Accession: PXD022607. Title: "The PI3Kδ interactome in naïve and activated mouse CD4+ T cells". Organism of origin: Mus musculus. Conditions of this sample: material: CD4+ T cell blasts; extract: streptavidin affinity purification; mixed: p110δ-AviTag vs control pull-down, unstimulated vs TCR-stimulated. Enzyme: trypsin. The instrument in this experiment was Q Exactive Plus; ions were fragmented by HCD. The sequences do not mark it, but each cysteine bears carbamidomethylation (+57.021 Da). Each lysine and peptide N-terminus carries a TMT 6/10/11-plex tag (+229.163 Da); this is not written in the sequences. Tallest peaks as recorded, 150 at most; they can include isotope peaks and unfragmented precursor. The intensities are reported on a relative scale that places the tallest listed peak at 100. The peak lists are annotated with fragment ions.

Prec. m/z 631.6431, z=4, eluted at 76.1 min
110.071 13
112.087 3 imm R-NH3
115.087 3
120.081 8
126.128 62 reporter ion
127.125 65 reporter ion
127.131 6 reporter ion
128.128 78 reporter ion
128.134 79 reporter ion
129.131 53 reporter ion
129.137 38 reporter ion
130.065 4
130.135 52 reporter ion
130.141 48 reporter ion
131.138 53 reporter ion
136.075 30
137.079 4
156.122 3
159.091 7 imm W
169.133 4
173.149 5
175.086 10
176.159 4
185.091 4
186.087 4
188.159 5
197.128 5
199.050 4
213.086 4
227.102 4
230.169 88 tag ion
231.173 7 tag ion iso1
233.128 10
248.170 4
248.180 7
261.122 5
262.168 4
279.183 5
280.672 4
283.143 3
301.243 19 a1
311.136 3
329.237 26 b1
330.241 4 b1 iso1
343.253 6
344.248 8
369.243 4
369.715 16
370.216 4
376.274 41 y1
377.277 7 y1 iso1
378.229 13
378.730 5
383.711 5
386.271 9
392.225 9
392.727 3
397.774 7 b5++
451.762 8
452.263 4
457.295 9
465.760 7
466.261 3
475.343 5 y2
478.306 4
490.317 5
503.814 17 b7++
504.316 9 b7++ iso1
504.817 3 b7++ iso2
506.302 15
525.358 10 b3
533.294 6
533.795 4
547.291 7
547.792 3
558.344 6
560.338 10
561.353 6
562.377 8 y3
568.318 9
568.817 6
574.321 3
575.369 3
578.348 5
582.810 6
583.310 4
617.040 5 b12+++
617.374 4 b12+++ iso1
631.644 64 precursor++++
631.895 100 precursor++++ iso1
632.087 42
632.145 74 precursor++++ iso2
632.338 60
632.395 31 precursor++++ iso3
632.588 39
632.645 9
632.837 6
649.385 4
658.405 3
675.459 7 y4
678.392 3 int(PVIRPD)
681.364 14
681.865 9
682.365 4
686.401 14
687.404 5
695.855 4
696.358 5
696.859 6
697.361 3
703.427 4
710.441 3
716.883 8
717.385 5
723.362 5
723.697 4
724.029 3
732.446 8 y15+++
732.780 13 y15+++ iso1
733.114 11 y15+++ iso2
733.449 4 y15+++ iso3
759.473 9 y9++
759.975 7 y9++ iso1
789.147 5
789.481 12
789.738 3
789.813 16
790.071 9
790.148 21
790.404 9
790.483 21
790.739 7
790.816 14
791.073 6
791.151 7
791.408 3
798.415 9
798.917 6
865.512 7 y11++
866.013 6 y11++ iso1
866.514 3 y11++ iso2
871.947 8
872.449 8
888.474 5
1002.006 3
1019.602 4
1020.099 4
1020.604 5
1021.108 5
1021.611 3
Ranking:
* VPVIRPDVAKWELSVK [high]
Modifications: only the fixed ones; Chemical formula: C110[13C]12H202N25[15N]3O28; Theoretical neutral mass: 2522.5557 Da; Error: -4.9 ppm; Matched intensity: 58%; Measured neutral mass: 2522.543 Da; Residues whose order the peaks leave open: P2-V3, I4-R5, P6-D7, V8-E12